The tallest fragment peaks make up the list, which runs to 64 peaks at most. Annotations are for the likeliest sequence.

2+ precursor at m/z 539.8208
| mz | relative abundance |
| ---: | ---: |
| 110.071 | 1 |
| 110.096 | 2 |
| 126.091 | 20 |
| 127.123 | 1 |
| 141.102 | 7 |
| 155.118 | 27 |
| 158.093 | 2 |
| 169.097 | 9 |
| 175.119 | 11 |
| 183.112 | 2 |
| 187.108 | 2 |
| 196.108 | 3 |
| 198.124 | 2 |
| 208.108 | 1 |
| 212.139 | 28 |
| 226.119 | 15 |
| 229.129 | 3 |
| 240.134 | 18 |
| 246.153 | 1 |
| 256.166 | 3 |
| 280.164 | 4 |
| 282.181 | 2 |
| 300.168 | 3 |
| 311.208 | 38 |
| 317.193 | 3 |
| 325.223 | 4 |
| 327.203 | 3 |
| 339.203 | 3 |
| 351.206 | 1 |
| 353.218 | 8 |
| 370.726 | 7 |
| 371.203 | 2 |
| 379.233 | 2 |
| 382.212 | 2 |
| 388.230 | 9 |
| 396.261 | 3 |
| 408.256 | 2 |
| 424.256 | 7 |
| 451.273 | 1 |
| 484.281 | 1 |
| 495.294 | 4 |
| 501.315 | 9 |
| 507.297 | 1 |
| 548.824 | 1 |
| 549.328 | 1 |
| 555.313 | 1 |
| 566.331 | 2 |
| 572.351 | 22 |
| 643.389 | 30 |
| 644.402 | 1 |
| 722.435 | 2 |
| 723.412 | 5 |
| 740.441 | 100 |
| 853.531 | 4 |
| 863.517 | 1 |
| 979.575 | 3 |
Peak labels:
* 175.119 = y1 +R
* 246.153 = y2 +A
* 317.193 = y3 +A
* 388.230 = y4 +A
* 501.315 = y5 +L
* 572.351 = y6 +A
* 643.389 = y7 +A
* 740.441 = y8 +P
* 370.726 = y8^2+
* 853.531 = y9 +L
* 979.575 = y11 +GS(-h2o)
* 226.119 = b3 +VGS(-h2o)
* 339.203 = b4 +L
* 507.297 = b6 +PA
* 158.093 = y1-NH3
* 229.129 = y2-NH3
* 300.168 = y3-NH3
* 371.203 = y4-NH3
* 723.412 = y8-NH3
* 208.108 = b3-H2O
* 198.124 = a3
* 311.208 = a4
* 141.102 = internal-PA-CO
* 155.118 = internal-S(-h2o)L-CO
* 169.097 = internal-PA
* 183.112 = internal-S(-h2o)L
* 240.134 = internal-GS(-h2o)L
* 256.166 = internal-AAL
* 280.164 = internal-S(-h2o)LP
* 282.181 = internal-LPA
* 327.203 = internal-AALA
* 351.206 = internal-S(-h2o)LPA
* 353.218 = internal-LPAA
* 424.256 = internal-PAALA
* 495.294 = internal-PAALAA
Likeliest peptide: VGS(-h2o)LPAALAAAR (prob. 0.80)

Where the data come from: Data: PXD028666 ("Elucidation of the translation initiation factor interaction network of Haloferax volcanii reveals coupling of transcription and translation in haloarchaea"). Origin (species): Haloferax volcanii. Nickel-chelating Sepharose affinity eluates dialyzed, trypsin digested, C18 desalted; nanoLC on 50 cm C18 column, Orbitrap Velos Pro, data-dependent CID or HCD MS/MS; Proteome Discoverer SEQUEST search. Sample details: material: cytoplasmic extract, nickel affinity eluate; extract: His6-tag co-affinity isolation, tryptic digest. Peptides were generated by digestion with trypsin. The instrument in this experiment was LTQ Orbitrap Velos; ions were fragmented by HCD.